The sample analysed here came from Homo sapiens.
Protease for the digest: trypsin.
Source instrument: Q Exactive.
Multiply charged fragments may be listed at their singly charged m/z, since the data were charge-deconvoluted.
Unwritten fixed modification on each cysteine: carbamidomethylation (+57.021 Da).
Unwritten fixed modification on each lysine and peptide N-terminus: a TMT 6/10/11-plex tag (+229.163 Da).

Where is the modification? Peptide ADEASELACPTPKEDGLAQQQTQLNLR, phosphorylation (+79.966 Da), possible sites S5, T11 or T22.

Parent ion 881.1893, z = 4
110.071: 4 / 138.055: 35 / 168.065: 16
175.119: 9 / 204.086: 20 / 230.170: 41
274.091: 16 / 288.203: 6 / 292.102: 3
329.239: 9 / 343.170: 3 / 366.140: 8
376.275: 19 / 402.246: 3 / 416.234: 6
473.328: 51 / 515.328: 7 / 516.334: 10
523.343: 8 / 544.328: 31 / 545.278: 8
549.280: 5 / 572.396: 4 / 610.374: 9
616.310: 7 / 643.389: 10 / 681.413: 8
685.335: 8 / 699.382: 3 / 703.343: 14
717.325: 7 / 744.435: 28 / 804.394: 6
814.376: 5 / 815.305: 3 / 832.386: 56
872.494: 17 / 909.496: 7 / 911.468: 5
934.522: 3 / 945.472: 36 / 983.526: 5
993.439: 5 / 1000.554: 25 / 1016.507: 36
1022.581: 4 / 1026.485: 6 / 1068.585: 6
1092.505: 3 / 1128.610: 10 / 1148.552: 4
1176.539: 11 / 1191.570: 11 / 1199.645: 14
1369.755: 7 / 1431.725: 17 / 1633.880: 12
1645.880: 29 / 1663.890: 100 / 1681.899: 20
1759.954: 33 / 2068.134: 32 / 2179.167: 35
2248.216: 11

The evidence from b6+ at 832.386, b7+ at 945.472 and b8+ at 1016.507 fits T11 and not S5. y6+ at 744.435, y8+ at 1000.554 and y16+ at 2068.134 can be explained by T11 but not by T22. It sits on T11: ADEASELACPT(ph)PKEDGLAQQQTQLNLR.

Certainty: 99%
Peaks accounted for:
175.119,y1+ +R
288.203,y2+ +L
402.246,y3+ +N
515.328,y4+ +L
643.389,y5+ +Q
744.435,y6+ +T
872.494,y7+ +Q
1000.554,y8+ +Q
1128.610,y9+ +Q
1199.645,y10+ +A
1369.755,y12+ +GL
2068.134,y16+
416.234,b2+ +AD
545.278,b3+ +E
616.310,b4+ +A
703.343,b5+ +S
832.386,b6+ +E
945.472,b7+ +L
1016.507,b8+ +A
1176.539,b9+ +C
983.526,y8-NH3+
2248.216,y18-H3PO4+
685.335,b5-H2O+
814.376,b6-H2O+
804.394,a6+
1148.552,a9+
699.382,internal PKED
230.170,intact tag